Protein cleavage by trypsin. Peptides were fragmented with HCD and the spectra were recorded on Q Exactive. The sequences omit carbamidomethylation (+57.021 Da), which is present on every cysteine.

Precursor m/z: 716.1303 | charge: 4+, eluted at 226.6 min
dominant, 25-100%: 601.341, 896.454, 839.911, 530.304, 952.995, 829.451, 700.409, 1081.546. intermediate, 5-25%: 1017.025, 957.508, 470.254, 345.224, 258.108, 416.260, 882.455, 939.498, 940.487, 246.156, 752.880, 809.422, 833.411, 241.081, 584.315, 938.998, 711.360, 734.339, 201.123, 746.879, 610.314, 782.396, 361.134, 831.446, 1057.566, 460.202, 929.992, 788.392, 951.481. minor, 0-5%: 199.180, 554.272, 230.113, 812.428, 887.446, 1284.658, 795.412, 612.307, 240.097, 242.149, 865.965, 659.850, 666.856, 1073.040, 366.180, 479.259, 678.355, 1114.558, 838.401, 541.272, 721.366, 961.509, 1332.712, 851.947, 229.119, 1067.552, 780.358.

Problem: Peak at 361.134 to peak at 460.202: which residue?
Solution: With a residue mass of 99.068, valine (V) matches the gap of 99.068.

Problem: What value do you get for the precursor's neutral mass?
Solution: In daltons, 2860.492, from (m/z − 1.00728) × 4.

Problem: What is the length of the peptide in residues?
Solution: It has 28 residues.

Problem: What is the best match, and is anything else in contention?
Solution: SSGEVLGAHIYGLHAADLIQEVANAVAR
Posterior probability: 0.99
Competing matches: none

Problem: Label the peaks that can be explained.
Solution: 201.123 [internal-EV-CO] | 229.119 [internal-EV] | 230.113 [internal-QE-CO] | 240.097 [internal-QE-H2O] | 242.149 [internal-IQ] | 246.156 [y2] | 258.108 [internal-QE] | 345.224 [y3] | 361.134 [b4] | 416.260 [y4] | 460.202 [b5] | 470.254 [y9-H2O^2+] | 479.259 [y9^2+] | 530.304 [y5] | 584.315 [y6-NH3] | 601.341 [y6] | 678.355 [b20^3+] | 700.409 [y7] | 711.360 [b14^2+] | 721.366 [b21^3+] | 746.879 [b15^2+] | 782.396 [b16^2+] | 812.428 [y8-NH3] | 829.451 [y8] | 838.401 [b9] | 839.911 [b17^2+] | 865.965 [y17-NH3^2+] | 887.446 [b18-H2O^2+] | 896.454 [b18^2+] | 939.498 [y9-H2O] | 940.487 [y9-NH3] | 951.481 [b10] | 952.995 [b19^2+] | 957.508 [y9] | 1017.025 [b20^2+] | 1073.040 [b21-NH3^2+] | 1081.546 [b21^2+] | 1114.558 [b11] | 1284.658 [b13]

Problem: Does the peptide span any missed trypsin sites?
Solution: Zero.

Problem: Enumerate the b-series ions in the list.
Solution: b4, b5, b9, b10, b11, b13, b14, b15, b16, b17, b18, b19, b20 and b21.

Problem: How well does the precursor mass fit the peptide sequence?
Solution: The calculated m/z comes out at 716.1281, for an error of +3.1 ppm.